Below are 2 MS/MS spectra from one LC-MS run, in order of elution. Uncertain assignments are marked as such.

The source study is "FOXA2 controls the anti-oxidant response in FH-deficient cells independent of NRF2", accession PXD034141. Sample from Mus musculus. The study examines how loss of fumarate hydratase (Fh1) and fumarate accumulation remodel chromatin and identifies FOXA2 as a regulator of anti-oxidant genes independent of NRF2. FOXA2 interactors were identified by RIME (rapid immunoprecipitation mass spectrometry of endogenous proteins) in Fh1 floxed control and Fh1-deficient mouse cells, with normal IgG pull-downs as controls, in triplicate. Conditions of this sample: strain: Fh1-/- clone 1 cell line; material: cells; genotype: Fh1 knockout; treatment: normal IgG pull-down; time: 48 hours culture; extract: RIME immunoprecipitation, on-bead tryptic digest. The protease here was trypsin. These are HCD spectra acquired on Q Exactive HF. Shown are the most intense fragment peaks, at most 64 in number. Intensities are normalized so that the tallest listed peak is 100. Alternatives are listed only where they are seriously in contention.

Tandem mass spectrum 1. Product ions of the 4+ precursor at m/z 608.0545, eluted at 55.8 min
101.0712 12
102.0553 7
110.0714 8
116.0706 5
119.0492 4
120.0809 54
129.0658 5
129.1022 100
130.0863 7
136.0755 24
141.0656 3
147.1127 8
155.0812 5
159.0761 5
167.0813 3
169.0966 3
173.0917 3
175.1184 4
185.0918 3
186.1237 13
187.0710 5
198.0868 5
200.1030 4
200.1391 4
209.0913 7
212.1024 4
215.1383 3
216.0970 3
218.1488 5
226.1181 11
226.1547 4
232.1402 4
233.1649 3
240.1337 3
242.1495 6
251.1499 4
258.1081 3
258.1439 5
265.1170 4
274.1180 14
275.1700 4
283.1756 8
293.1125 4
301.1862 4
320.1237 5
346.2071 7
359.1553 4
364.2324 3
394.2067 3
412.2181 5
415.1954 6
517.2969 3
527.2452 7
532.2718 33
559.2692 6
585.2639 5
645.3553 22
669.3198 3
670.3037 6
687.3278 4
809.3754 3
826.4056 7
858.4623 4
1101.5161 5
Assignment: N[Ammonia-loss]GFIQSLKDDPSQSANVLGEAQK - speculative; NGFIQ[Ammonia-loss]SLKDDPSQSANVLGEAQK - speculative
The peaks do not settle the modification site.
Annotation for the leading candidate: 129.1022 (y1-H2O) | 120.0809 (imm(F)) | 532.2718 (y5) | 645.3553 (y6) | 274.1180 (a3) | 101.0712 (imm(Q)) | 147.1127 (y1) | 346.2071 (y3) | 102.0553 (imm(E)) | 130.0863 (y1-NH3) | 415.1954 (b4) | 1101.5161 (b10) | 585.2639 (int PSQSAN) | 258.1439 (y2-NH3) | 858.4623 (y8) | 359.1553 (int KDD) | 275.1700 (y2) | 258.1081 (int GEA)

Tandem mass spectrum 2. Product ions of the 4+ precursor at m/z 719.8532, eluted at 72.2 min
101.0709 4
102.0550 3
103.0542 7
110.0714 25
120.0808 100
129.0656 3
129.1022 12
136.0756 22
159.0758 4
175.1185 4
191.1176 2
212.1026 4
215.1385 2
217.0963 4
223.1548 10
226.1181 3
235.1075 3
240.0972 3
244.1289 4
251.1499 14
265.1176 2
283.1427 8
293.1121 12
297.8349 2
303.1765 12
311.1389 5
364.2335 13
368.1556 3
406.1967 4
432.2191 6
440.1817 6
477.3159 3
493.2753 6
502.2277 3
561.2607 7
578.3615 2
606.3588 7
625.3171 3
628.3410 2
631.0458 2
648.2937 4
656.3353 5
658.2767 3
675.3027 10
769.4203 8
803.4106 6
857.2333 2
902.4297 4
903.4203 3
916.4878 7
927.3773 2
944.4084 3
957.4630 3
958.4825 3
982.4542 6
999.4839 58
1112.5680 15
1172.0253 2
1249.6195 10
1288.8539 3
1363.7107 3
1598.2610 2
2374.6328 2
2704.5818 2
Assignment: FN[Deamidated]KEQQNAFYEILHLPNLNEEQR picked at isotope +1 - tentative; FN[Deamidated]KEQQN[Deamidated]AFYEILHLPNLNEEQR - speculative
Annotation for the leading candidate: 120.0808 (imm(F)) | 999.4839 (y8) | 110.0714 (imm(H)) | 136.0756 (imm(Y)) | 1112.5680 (y9) | 251.1499 (int LH) | 364.2335 (int ILH) | 303.1765 (y2) | 293.1121 (int YE) | 675.3027 (y5) | 1249.6195 (y10) | 223.1548 (int LH-CO) | 283.1427 (int FY-CO) | 561.2607 (y4) | 440.1817 (int FYE) | 982.4542 (y8-NH3) | 493.2753 (int EILH) | 432.2191 (y3) | 311.1389 (int FY) | 175.1185 (y1) | 406.1967 (int YEI) | 244.1289 (int N[Deamidated]K) | 101.0709 (imm(Q)) | 648.2937 (b5) | 212.1026 (int PN) | 902.4297 (y7) | 502.2277 (b4-H2O) | 477.3159 (int ILHL) | 944.4084 (b8-NH3) | 235.1075 (a2) | 658.2767 (y5-NH3) | 102.0550 (imm(E)) | 625.3171 (y10++) | 265.1176 (int YE-CO)